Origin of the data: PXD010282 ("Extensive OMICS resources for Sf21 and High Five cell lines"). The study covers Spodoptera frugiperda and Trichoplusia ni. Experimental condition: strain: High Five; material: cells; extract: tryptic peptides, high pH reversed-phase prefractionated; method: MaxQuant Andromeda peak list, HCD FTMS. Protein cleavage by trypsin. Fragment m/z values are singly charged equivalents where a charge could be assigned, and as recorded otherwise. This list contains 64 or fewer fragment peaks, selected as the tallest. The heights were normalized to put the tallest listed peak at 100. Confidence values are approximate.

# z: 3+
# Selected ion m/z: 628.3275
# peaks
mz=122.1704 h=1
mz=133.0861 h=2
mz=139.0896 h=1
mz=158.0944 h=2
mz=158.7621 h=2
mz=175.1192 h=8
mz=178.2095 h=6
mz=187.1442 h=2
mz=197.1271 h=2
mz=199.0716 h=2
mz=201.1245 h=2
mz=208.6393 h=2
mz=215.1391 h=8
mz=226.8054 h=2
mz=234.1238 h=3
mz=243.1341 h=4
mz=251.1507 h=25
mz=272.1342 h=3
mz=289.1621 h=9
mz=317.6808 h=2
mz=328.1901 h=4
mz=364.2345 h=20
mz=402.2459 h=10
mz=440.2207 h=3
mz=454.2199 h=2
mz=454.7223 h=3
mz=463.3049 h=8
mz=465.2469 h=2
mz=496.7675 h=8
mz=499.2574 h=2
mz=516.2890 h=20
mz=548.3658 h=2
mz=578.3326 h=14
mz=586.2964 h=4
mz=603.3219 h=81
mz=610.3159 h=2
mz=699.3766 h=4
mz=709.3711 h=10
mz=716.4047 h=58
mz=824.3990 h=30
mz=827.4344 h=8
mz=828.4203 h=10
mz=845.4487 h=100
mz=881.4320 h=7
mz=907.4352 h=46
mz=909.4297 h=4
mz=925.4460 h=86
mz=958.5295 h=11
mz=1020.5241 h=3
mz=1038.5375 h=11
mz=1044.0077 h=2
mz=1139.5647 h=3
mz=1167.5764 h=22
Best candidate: LHIVDMDTIELSNLNR
Probability correct: 99%
Elemental formula: C80H135N23O27S
Bonds covered: 14 of 15
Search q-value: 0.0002
Species: Trichoplusia ni
Fragment matches: 845.4487 (y7), 925.4460 (b8), 603.3219 (y5), 716.4047 (y6), 907.4352 (b8-H2O), 824.3990 (b7), 251.1507 (b2), 1167.5764 (b10), 516.2890 (y4), 364.2345 (b3), 578.3326 (b5), 1038.5375 (b9), 958.5295 (y8), 709.3711 (b6), 402.2459 (y3), 828.4203 (y7-NH3), 289.1621 (y2), 215.1391 (int(TI)), 827.4344 (y7-H2O), 175.1192 (y1), 463.3049 (b4), 243.1341 (int(IE)), 586.2964 (y5-NH3), 699.3766 (y6-NH3), 328.1901 (int(IVD)), 1020.5241 (b9-H2O), 272.1342 (y2-NH3), 465.2469 (int(HIVD)), 454.2199 (b8-H2O++), 201.1245 (int(LS)), 197.1271 (int(TI-H2O)), 187.1442 (int(TI-CO)), 158.0944 (y1-NH3)